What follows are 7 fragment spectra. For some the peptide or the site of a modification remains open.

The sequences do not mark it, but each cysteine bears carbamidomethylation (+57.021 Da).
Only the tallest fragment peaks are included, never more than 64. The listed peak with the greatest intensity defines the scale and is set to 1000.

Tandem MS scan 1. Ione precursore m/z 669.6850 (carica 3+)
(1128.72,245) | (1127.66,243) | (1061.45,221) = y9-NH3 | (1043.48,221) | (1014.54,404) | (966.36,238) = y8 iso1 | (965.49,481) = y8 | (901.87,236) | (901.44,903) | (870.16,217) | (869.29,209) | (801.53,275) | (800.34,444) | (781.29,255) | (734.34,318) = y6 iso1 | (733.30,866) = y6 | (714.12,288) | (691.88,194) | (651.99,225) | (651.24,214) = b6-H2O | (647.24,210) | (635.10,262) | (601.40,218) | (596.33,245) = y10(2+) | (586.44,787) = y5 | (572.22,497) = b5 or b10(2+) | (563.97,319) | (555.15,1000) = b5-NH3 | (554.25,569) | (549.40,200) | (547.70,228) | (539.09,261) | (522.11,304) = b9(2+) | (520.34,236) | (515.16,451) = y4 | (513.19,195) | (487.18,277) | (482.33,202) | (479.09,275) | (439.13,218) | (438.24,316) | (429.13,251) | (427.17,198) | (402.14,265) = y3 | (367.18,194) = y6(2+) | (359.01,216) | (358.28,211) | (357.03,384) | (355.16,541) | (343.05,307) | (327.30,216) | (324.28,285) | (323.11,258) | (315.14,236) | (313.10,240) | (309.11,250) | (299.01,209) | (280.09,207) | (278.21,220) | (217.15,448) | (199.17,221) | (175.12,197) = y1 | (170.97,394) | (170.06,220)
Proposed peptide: QLSENPFLLTMM[+15.9949]AILNR
Confidence in the match: secure, 98%
Calculated monoisotopic mass: 2006.0329 Da | Error: +0.1 ppm | Bonds covered: 7 of 16 | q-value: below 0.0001 | Species: Trichodesmium erythraeum | Precursor neutral mass: 2006.033 Da | Order not shown by the fragments: Q1-F7, T10-M11, L15-N16

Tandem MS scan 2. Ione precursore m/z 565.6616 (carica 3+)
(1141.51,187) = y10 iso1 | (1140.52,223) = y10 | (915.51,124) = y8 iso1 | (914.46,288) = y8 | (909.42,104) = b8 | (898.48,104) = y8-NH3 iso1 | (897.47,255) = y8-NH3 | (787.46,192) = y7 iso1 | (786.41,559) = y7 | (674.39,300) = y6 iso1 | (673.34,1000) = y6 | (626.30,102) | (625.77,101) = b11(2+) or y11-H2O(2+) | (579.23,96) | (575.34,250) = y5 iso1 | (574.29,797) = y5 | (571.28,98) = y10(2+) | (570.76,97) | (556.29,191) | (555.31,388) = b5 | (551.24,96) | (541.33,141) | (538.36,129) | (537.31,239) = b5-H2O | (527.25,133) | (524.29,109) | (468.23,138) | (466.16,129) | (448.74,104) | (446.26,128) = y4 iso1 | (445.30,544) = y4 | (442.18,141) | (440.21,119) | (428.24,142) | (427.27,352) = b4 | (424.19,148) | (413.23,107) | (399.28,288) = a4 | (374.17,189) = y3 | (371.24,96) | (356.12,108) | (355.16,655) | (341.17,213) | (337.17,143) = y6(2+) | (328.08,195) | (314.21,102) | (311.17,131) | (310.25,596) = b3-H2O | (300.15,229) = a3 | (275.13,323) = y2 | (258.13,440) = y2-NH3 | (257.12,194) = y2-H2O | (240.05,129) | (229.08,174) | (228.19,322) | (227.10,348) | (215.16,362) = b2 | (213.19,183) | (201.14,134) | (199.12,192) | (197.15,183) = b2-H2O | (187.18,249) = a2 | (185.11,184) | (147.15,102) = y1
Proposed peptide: LTIVQPEQIVEAVQK
Confidence in the match: secure, 99%
Calculated monoisotopic mass: 1693.9614 Da | Error: +0.9 ppm | Bonds covered: 11 of 14 | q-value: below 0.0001 | Species: Trichodesmium erythraeum | Precursor neutral mass: 1693.963 Da | Order not shown by the fragments: L1-T2, I3-V4, P6-E7

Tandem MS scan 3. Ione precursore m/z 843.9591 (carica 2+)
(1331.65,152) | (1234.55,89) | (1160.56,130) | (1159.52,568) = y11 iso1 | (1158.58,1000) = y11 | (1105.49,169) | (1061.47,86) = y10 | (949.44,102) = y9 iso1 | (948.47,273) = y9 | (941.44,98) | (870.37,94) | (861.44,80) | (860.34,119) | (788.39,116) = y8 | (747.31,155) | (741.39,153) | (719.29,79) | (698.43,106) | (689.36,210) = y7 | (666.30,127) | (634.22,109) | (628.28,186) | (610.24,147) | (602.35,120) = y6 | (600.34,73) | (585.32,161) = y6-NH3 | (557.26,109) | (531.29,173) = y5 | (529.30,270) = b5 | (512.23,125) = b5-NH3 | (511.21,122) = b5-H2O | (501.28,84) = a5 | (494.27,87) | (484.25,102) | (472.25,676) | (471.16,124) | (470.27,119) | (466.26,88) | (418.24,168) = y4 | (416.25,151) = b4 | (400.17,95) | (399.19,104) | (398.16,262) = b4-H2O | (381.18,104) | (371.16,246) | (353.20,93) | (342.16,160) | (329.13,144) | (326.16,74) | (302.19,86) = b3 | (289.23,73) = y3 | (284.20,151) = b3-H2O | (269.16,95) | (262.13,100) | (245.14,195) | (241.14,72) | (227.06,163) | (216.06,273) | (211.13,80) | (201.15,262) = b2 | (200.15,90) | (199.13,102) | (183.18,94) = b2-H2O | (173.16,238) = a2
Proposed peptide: SLTNLPICVSAIEAAK
Confidence in the match: secure, 99%
Calculated monoisotopic mass: 1685.9022 Da | Error: +0.9 ppm | Bonds covered: 12 of 15 | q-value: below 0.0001 | Species: Trichodesmium erythraeum | Precursor neutral mass: 1685.904 Da | Order not shown by the fragments: S1-L2, A14-K16

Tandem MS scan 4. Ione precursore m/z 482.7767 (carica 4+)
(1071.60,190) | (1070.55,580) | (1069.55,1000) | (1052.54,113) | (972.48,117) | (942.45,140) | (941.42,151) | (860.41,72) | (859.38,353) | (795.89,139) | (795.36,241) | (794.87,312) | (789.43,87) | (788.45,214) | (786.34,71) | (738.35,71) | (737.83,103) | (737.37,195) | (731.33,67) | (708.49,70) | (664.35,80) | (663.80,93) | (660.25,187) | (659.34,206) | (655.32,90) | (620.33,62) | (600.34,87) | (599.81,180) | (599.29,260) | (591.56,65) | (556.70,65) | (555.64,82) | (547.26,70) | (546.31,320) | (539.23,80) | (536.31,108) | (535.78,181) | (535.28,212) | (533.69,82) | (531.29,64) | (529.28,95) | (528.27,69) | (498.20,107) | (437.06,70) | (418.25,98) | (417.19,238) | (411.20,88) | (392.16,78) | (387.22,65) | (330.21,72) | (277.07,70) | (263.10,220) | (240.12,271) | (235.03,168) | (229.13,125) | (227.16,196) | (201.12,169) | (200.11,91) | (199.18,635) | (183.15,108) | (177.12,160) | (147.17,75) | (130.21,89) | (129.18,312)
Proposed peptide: unidentified
Precursor neutral mass: 1927.078 Da

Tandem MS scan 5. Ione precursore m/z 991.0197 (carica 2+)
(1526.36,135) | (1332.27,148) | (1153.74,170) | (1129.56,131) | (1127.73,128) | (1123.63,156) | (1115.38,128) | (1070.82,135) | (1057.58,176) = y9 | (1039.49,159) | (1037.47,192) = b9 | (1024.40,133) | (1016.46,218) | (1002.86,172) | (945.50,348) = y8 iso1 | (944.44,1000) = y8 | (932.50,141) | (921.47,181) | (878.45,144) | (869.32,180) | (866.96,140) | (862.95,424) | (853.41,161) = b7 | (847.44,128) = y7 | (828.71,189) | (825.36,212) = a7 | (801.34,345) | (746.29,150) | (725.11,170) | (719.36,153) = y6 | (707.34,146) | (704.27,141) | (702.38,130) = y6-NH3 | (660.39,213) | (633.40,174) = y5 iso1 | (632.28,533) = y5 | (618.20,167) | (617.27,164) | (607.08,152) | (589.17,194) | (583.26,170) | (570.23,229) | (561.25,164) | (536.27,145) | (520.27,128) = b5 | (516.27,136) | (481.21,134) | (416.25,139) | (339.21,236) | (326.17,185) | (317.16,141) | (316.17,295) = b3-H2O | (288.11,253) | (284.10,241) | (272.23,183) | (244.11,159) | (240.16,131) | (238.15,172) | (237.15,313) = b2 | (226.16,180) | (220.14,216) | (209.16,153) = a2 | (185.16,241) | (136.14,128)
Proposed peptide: VHPGEWFALPQSPQLFK
Confidence in the match: secure, 99%
Calculated monoisotopic mass: 1980.0258 Da | Error: -0.5 ppm | Bonds covered: 8 of 16 | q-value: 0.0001 | Species: Trichodesmium erythraeum | Precursor neutral mass: 1980.025 Da | Order not shown by the fragments: V1-H2, P3-E5, W6-F7, P13-K17

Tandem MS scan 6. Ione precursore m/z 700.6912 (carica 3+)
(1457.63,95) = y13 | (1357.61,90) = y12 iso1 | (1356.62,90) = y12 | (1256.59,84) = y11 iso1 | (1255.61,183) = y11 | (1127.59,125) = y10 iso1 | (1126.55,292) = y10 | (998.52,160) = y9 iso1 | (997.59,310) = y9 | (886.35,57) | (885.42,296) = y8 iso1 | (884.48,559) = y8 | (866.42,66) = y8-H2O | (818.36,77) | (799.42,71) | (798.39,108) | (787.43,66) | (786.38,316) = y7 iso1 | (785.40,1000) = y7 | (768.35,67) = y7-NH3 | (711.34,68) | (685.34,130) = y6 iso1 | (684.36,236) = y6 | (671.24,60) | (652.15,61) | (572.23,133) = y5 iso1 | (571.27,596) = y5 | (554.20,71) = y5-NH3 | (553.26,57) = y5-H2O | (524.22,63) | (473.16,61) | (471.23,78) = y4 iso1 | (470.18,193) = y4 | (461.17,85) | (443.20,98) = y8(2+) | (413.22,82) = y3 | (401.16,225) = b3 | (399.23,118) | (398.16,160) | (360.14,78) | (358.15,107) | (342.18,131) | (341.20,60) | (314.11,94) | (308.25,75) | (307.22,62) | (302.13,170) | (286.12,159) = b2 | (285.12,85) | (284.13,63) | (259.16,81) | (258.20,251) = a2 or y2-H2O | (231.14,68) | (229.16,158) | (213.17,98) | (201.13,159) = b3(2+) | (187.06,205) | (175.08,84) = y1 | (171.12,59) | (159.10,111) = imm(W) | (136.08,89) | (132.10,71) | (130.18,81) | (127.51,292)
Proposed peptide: VWDLETTEELVTLTGHTR
Confidence in the match: secure, 99%
Calculated monoisotopic mass: 2099.0535 Da | Error: -0.8 ppm | Bonds covered: 14 of 17 | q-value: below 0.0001 | Species: Trichodesmium erythraeum | Precursor neutral mass: 2099.052 Da | Order not shown by the fragments: V1-W2, L4-E5, H16-T17

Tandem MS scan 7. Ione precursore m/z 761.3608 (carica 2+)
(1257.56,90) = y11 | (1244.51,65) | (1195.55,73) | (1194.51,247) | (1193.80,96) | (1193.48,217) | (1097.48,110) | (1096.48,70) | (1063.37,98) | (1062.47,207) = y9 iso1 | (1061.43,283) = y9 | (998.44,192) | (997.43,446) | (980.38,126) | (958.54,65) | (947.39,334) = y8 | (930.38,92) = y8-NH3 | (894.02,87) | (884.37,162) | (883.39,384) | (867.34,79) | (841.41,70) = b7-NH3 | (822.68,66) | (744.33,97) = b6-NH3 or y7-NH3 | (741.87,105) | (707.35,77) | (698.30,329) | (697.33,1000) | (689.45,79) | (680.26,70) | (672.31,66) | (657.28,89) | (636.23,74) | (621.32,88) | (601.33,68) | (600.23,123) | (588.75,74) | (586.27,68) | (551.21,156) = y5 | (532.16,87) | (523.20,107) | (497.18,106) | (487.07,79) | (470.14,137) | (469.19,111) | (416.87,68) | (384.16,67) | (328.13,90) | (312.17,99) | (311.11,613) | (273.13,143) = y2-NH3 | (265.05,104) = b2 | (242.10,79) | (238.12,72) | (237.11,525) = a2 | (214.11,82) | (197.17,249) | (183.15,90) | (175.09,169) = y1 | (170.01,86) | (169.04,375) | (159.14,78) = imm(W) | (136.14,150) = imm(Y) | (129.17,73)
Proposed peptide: TYPVNWPIGM[+15.9949]GDR
Confidence in the match: probable, 90%
Calculated monoisotopic mass: 1520.7082 Da | Error: -0.8 ppm | Bonds covered: 5 of 12 | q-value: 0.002 | Species: Trichodesmium erythraeum | Precursor neutral mass: 1520.707 Da | Order not shown by the fragments: T1-Y2, P3-V4, W6-I8, G9-D12

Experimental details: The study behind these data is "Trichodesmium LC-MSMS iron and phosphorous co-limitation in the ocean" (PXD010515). Taxon: Trichodesmium erythraeum IMS101. Sample conditions: strain: IMS101. Enzyme used for proteolysis: trypsin. Instrument of acquisition: Orbitrap Fusion. Fragment m/z values are accurate only to about 0.5.